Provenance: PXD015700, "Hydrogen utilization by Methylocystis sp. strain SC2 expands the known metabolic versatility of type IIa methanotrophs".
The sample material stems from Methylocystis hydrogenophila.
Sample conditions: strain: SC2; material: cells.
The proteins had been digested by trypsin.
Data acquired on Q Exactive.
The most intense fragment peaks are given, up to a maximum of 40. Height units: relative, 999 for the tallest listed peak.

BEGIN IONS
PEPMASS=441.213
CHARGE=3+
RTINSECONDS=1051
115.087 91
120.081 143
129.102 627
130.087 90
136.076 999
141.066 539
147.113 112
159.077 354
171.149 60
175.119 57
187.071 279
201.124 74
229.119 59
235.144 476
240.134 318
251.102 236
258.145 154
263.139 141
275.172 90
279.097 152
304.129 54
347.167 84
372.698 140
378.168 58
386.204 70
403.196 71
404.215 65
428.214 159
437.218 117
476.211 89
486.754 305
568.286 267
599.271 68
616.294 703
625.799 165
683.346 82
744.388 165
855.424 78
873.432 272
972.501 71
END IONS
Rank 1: ADYVEKPDEQK (confident)
Mods: none | Molecular formula: C57H88N14O22 | Theoretical neutral mass: 1320.6198 Da | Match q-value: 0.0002 | Observed mass: 1320.617 Da | Order taken from the database: P7-D8
Peak annotations: 129.10 is y1-H2O+; 130.09 is y1-NH3+; 136.08 is imm Y; 147.11 is y1+; 159.08 is a2+; 187.07 is b2+; 201.12 is VE-CO internal; 229.12 is VE internal; 235.14 is YV-CO internal; 251.10 is DY-CO internal; 258.15 is y2-NH3+; 263.14 is YV internal; 275.17 is y2+; 279.10 is DY internal; 372.70 is y6++; 378.17 is DYV internal; 386.20 is y3-H2O+; 404.22 is y3+; 428.21 is y7-H2O++; 437.22 is y7++; 486.75 is y8++; 568.29 is y9++; 599.27 is y5-NH3+; 616.29 is y5+; 625.80 is y10++; 744.39 is y6+; 855.42 is y7-H2O+; 873.43 is y7+; 972.50 is y8+